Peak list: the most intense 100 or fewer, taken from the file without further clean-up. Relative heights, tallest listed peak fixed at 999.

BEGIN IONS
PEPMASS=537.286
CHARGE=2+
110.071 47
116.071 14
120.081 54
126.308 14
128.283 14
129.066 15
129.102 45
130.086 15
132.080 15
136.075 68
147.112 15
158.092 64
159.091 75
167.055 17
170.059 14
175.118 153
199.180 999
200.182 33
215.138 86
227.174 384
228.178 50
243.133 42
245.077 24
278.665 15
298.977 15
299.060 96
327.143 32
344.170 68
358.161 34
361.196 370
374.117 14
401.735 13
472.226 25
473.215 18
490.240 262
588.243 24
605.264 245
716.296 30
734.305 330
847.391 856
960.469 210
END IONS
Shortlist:
1. ILLEDEWR, 0.99
Modifications: none; Molecular formula: C49H76N12O15; Calculated mass: 1072.5553 Da; Cleavages seen: 7 of 7; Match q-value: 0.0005
Fragment matches: 175.118 y1; 361.196 y2; 490.240 y3; 605.264 y4; 734.305 y5; 847.391 y6; 960.469 y7; 227.174 b2; 158.092 y1-NH3; 344.170 y2-NH3; 472.226 y3-H2O; 473.215 y3-NH3; 588.243 y4-NH3; 716.296 y5-H2O; 199.180 a2; 215.138 int. LE-CO; 243.133 int. LE; 245.077 int. ED; 358.161 int. LED; 374.117 int. EDE; 159.091 immonium W; 200.182 a2 isotope; 228.178 b2 isotope

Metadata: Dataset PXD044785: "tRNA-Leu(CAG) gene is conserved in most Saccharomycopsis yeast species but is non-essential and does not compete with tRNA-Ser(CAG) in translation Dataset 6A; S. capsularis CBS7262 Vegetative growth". Sample source (organism): Saccharomycopsis capsularis. Recorded for this sample: strain: CBS7262; material: cells; time: vegetative growth, 3 days; medium: YPD agar. Proteins were digested with trypsin. The instrument used was Q Exactive. Charge deconvolution was applied to those fragments whose charge was readable.